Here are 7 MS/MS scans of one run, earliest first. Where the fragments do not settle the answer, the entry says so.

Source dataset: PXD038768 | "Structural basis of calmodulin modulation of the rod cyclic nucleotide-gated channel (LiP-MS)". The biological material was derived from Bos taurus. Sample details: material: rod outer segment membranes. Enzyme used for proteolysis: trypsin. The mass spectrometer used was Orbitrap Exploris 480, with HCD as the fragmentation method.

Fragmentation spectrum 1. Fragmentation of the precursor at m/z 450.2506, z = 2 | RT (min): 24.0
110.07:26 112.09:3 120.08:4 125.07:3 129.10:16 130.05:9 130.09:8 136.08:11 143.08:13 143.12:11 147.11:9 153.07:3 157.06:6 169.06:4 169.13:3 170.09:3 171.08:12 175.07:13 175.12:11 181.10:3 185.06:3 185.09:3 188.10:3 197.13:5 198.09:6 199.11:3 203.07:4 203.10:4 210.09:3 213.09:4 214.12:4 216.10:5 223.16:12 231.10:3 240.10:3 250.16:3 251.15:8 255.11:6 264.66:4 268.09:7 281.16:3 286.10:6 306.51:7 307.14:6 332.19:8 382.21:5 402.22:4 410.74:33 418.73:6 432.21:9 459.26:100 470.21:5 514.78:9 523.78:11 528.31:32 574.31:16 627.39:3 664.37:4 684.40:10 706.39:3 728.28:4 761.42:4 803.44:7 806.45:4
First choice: [Carbamidomethyl]-GTGVPVGQK - 70%
Neutral mass: 898.487 Da
What each peak is:
mz,ion
129.10,y1-H2O
130.09,y1-NH3
147.11,y1
188.10,a2
198.09,b2-H2O
216.10,b2
255.11,b3-H2O
264.66,y5^2+
332.19,y3
528.31,y5
627.39,y6
684.40,y7

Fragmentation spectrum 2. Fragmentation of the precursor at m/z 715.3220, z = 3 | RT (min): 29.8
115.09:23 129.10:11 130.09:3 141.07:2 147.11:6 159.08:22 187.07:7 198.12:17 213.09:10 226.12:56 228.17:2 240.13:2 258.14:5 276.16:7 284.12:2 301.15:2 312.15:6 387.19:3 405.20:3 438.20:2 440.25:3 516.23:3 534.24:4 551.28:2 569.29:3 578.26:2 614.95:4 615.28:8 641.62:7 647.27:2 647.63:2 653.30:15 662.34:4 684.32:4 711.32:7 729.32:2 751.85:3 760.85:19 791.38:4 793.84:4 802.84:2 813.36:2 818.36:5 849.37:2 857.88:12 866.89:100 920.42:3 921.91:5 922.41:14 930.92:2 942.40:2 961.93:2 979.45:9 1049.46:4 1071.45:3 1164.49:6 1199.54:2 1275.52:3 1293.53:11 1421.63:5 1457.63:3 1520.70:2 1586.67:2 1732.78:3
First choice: IESQTQEEVRDSKENADK plus a potassium ion in place of a proton (+37.956 Da), site not determined - 40%
Neutral mass: 2142.944 Da
What each peak is:
mz,ion
129.10,y1-H2O
130.09,y1-NH3
147.11,y1
312.15,b3-H2O
729.32,y12^2+
849.37,b14^2+
942.40,y16-H2O^2+
1199.54,y10
1457.63,y12

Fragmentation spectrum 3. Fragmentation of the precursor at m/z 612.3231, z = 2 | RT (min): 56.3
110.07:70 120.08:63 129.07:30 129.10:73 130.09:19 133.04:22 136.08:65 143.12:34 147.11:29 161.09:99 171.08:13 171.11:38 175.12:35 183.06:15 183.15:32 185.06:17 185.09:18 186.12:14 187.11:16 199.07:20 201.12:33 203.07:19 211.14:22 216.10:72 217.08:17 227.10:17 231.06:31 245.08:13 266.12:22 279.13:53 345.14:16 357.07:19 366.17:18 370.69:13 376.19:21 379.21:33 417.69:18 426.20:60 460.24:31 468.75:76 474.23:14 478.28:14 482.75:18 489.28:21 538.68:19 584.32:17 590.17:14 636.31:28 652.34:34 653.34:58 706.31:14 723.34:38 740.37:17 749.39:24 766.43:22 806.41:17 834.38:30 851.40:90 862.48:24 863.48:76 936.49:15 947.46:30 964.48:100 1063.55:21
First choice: TNEQIHQLVAA - 99%
PTMs: none
Molecular formula: C52H86N16O18
Neutral mass: 1222.632 Da
Specificity: one end was not made by the enzyme
What each peak is:
mz,ion
110.07,Imm-H
161.09,y2
199.07,b2-NH3
216.10,b2
345.14,b3
379.21,internal QIH
417.69,b7-NH3^2+
426.20,b7^2+
474.23,b8-NH3^2+
478.28,internal HQLV
482.75,b8^2+
706.31,b6-NH3
723.34,b6
834.38,b7-NH3
851.40,b7
862.48,y8-NH3
936.49,a8
947.46,b8-NH3
964.48,b8
1063.55,b9

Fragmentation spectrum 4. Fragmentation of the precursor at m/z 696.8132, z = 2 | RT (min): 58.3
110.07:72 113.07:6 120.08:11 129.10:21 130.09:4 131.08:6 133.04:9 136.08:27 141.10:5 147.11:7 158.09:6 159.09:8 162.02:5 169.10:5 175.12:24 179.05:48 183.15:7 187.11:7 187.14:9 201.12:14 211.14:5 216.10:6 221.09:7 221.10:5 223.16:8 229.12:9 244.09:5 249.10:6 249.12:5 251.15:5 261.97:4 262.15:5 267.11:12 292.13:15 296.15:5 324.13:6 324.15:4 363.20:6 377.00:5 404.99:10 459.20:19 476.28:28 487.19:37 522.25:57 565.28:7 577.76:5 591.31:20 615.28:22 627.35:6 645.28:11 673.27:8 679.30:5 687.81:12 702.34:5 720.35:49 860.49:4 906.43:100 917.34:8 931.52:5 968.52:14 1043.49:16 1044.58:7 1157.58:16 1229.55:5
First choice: YGEHWEDLTSR - 99%
PTMs: none
Molecular formula: C61H85N17O21
Neutral mass: 1391.612 Da
Specificity: one end was not made by the enzyme
What each peak is:
mz,ion
110.07,Imm-H
136.08,Imm-Y
158.09,y1-NH3
159.09,Imm-W
175.12,y1
201.12,internal DL-CO
221.09,b2
229.12,internal DL
249.10,internal EH-H2O
262.15,y2
267.11,internal EH
296.15,internal HW-CO
324.13,internal GEH
324.15,internal HW
363.20,y3
459.20,a4
476.28,y4
487.19,b4
522.25,y8^2+
577.76,y9-H2O^2+
591.31,y5
615.28,y10^2+
645.28,a5
673.27,b5
687.81,p-H2O^2+
702.34,y6-H2O
720.35,y6
906.43,y7
917.34,b7
1043.49,y8
1229.55,y10

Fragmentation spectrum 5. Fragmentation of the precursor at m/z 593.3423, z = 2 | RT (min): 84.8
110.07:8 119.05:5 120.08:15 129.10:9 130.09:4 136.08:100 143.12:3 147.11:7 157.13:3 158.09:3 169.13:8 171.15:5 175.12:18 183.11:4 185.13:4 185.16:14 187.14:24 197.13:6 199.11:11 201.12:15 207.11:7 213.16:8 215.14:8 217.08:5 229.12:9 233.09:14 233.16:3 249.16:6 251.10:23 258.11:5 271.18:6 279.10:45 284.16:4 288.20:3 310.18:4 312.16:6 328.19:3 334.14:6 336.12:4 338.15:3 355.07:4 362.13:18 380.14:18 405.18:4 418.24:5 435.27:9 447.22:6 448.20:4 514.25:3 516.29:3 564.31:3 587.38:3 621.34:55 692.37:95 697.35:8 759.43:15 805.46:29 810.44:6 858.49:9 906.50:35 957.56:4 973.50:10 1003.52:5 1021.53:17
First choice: EVVVGDLVEVK - 65%
Neutral mass: 1184.670 Da
What each peak is:
mz,ion
129.10,y1-H2O
130.09,y1-NH3
147.11,y1
201.12,a2
229.12,b2
310.18,b3-H2O
328.19,b3
587.38,y5
759.43,y7
858.49,y8
957.56,y9

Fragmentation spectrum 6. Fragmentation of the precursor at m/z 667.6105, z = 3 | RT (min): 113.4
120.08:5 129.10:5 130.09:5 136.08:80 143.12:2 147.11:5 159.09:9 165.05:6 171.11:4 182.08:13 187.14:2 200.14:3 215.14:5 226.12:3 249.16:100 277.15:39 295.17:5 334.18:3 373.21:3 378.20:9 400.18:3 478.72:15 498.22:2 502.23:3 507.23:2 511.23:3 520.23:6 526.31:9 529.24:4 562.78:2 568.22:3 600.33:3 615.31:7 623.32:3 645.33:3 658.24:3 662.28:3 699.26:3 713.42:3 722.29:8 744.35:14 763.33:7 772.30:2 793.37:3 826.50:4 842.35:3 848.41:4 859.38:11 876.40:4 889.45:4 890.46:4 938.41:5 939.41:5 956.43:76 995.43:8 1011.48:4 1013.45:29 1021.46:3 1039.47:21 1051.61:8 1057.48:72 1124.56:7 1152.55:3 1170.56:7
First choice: no reliable match
Neutral mass: 1999.810 Da

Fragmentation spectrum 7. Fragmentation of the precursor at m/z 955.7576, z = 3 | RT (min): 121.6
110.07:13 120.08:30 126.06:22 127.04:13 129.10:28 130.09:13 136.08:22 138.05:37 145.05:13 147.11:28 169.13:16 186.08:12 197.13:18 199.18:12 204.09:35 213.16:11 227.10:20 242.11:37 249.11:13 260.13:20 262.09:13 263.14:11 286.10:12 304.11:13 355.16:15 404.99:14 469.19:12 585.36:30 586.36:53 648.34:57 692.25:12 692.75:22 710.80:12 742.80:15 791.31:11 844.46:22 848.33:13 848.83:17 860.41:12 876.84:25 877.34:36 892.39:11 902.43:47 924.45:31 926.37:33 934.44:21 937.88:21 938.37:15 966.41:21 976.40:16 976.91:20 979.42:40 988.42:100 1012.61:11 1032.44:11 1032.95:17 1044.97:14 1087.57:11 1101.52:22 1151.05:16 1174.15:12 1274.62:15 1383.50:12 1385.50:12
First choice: SSEM[Oxidation]NVLIPTEGGDFNEFPVPEQFK and a calcium ion in place of two protons (+37.947 Da), position not fixed by the fragments - 40%
Neutral mass: 2864.251 Da
What each peak is:
mz,ion
120.08,Imm-F
129.10,y1-H2O
130.09,y1-NH3
147.11,y1
286.10,b3-H2O
304.11,b3
355.16,internal PEQ
648.34,y5
844.46,y7
979.42,y17-H2O^2+
988.42,y17^2+
1044.97,y18^2+
1101.52,y19^2+
1151.05,y20^2+